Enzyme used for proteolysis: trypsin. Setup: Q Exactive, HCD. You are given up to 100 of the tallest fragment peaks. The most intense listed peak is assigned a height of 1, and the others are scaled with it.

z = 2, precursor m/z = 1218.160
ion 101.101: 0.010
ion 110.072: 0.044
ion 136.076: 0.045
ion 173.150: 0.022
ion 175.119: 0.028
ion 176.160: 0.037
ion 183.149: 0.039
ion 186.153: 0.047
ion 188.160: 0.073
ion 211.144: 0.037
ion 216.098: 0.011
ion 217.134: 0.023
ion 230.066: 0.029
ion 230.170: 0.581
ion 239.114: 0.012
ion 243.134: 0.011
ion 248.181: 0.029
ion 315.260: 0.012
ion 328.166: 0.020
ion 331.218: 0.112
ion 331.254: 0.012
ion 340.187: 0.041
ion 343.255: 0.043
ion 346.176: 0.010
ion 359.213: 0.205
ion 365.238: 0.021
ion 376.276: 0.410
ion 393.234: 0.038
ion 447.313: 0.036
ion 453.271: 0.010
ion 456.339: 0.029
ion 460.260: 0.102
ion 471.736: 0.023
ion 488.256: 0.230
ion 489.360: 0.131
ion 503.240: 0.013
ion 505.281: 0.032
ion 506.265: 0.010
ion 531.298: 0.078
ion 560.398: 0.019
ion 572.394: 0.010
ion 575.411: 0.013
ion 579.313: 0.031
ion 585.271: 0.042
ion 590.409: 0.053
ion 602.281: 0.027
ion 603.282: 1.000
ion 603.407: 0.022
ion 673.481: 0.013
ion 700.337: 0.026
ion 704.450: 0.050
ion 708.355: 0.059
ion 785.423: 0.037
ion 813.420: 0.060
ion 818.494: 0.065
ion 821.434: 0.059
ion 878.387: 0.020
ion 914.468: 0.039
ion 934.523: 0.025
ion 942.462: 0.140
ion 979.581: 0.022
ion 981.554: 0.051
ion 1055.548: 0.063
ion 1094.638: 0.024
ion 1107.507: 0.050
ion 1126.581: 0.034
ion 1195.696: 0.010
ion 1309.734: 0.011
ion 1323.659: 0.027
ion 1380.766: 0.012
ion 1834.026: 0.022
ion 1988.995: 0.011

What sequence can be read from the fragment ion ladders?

Precursor: m/z 1218.160; charge: 2+; neutral mass: 2434.305 Da.

The y series goes from the C-terminus, and its starting value is water plus a proton (19.018):
y1 376.276: +357.258 = K(+229.16)
y2 489.360: +113.084 = L/I
y3 590.409: +101.049 = T
y4 704.450: +114.041 = N
y5 818.494: +114.044 = N
y6 981.554: +163.060 = Y
y7 1094.638: +113.084 = L/I
y8 1195.696: +101.058 = T
y9 1309.734: +114.038 = N
y10 1380.766: +71.032 = A
Remaining mass between the last y ion and MH+: 1054.55 = a stretch that the mass alone does not identify

b series | from N-terminus | start H+ (1.007):
b1 359.213: +358.206 = E with the terminal +229.16
b2 488.256: +129.043 = E
b3 603.282: +115.026 = D
b4 700.337: +97.055 = P
b5 813.420: +113.083 = L/I
b6 942.462: +129.042 = E
b7 1055.548: +113.086 = L/I
b8 1126.581: +71.033 = A

Matched to [+229.1629]-EEDPLELANTLYNNTIK[+229.1629], 2434.300 Da calc. Telling L from I takes more than these masses.

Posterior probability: 99%
Annotation:
136.076,imm(Y)
183.149,internal PL-CO
211.144,internal PL
216.098,internal NT
230.170,intact tag
243.134,internal LE
331.218,a1
340.187,internal PLE
359.213,b1
376.276,y1
453.271,internal PLEL
460.260,a2
488.256,b2
489.360,y2
572.394,y3-H2O
585.271,b3-H2O
590.409,y3
603.282,b3
700.337,b4
704.450,y4
785.423,a5
813.420,b5
818.494,y5
914.468,a6
942.462,b6
981.554,y6
1055.548,b7
1094.638,y7
1126.581,b8
1195.696,y8
1309.734,y9
1323.659,b10-H2O
1380.766,y10
Probable co-eluting peptide: [+229.1629]-YWELIYEDC[+57.0215]M[+15.9949]DLIAK[+229.1629] [z=2] - y2 447.313, y3 560.398, b2 579.313, y4 673.481, b3 708.355, b4 821.434, b5 934.523